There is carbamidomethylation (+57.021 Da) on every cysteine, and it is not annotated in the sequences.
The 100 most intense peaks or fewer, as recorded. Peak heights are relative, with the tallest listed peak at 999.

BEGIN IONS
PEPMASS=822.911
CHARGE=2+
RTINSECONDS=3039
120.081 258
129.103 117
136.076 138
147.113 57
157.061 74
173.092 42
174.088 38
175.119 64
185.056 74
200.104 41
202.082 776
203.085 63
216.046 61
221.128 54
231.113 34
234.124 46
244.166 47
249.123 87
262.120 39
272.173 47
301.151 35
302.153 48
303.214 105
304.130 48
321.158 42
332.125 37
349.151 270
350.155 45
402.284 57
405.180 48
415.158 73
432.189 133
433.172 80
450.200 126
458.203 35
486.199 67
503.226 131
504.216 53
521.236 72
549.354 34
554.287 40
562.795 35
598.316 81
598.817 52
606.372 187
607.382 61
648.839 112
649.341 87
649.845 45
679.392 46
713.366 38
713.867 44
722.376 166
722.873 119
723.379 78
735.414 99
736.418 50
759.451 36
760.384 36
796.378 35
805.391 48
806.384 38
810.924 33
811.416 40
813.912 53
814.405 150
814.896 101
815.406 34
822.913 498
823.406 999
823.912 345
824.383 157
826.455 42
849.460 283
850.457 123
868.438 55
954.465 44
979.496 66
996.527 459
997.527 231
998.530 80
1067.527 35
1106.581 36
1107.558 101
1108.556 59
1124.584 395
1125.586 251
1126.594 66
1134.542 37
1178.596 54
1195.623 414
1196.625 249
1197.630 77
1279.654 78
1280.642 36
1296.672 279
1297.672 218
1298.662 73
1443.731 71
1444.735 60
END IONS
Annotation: 147.113 -> y1, 303.214 -> y2, 402.284 -> y3, 549.354 -> y4, 606.372 -> y5, 735.414 -> y6, 849.460 -> y7, 996.527 -> y8, 1124.584 -> y9, 562.795 -> y9^2, 1195.623 -> y10, 598.316 -> y10^2, 1296.672 -> y11, 648.839 -> y11^2, 1443.731 -> y12, 722.376 -> y12^2, 202.082 -> b2, 349.151 -> b3, 450.200 -> b4, 521.236 -> b5, 129.103 -> y1-H2O, 979.496 -> y8-NH3, 1106.581 -> y9-H2O, 1107.558 -> y9-NH3, 554.287 -> y9-NH3^2, 1178.596 -> y10-NH3, 1279.654 -> y11-NH3, 713.366 -> y12-H2O^2, 713.867 -> y12-NH3^2, 185.056 -> b2-NH3, 332.125 -> b3-NH3, 432.189 -> b4-H2O, 433.172 -> b4-NH3, 503.226 -> b5-H2O, 174.088 -> a2, 321.158 -> a3, 813.912 -> precursor-H2O^2, 814.405 -> precursor-NH3^2, 822.913 -> precursor^2, 173.092 -> int. TA, 200.104 -> int. AQ, 221.128 -> int. FT-CO, 231.113 -> int. FT-H2O, 234.124 -> int. NF-CO, 249.123 -> int. FT, 262.120 -> int. NF, 301.151 -> int. TAQ, 120.081 -> Imm-F, 203.085 -> b2 13C, 350.155 -> b3 13C, 598.817 -> y10^2 13C, 649.341 -> y11^2 13C, 649.845 -> y11^2 13C2, 722.873 -> y12^2 13C, 723.379 -> y12^2 13C2, 736.418 -> y6 13C, 850.457 -> y7 13C, 997.527 -> y8 13C, 998.530 -> y8 13C2, 1108.556 -> y9-NH3 13C, 1125.586 -> y9 13C, 1126.594 -> y9 13C2, 1196.625 -> y10 13C, 1197.630 -> y10 13C2, 1297.672 -> y11 13C, 1444.735 -> y12 13C
Shortlist:
1. SNFTAQFNEGFVRK [very strong]
Molecular formula: C74H109N21O22; Theoretical neutral mass: 1643.8056 Da; Intensity explained: 73%; Bond coverage: 12 of 13; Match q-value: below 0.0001; Protein: 60S ribosomal protein L7a (Esi_0043_0040, D8LN40); Protein's organism: Ectocarpus siliculosus; Neutral mass: 1643.807 Da; Residues the ladder does not order: S1-N2

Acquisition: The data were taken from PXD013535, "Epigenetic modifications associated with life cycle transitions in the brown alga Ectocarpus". This one is from Ectocarpus siliculosus. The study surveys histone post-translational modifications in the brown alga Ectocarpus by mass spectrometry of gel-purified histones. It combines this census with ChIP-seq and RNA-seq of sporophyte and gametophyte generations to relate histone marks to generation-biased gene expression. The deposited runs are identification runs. The sample: strain: Ec32; material: histones from isolated nuclei; extract: acid-extracted histones, SDS-PAGE gel band, protease digest. Proteolytic enzyme: trypsin. Fragmentation: HCD; instrument: Q Exactive HF-X.